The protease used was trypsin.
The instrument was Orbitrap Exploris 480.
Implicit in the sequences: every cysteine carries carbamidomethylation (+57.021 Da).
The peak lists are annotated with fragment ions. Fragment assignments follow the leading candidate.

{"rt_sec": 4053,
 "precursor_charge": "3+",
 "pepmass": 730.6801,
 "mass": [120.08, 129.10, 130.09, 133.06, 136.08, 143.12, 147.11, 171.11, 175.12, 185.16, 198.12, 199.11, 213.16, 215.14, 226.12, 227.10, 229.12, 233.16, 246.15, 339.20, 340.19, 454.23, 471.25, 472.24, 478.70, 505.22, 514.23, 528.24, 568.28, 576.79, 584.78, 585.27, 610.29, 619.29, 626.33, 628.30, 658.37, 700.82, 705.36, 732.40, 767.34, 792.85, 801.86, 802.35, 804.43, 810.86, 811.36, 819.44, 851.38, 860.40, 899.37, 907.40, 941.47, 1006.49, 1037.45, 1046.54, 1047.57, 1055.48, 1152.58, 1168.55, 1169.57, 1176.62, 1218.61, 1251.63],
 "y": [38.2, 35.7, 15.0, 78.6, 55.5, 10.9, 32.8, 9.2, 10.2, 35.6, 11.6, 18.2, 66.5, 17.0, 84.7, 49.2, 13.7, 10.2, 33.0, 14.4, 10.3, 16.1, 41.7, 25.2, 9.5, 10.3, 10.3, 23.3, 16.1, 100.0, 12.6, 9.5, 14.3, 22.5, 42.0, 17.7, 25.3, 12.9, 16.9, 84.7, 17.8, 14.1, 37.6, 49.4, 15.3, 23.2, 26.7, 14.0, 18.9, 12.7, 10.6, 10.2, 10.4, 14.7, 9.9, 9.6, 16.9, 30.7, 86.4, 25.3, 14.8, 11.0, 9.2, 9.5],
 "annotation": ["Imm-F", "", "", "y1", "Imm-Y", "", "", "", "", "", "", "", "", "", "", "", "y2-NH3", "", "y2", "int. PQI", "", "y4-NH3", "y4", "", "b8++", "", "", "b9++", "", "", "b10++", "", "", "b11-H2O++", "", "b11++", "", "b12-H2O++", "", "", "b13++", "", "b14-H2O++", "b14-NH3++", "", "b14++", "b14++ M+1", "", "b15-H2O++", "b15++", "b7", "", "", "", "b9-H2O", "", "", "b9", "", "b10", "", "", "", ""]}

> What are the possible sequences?
EYHQGHFGVISYDSVPQIN (confidence 0.99)

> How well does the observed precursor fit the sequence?
Using the theoretical m/z of 730.6799, one obtains an error of +0.3 ppm.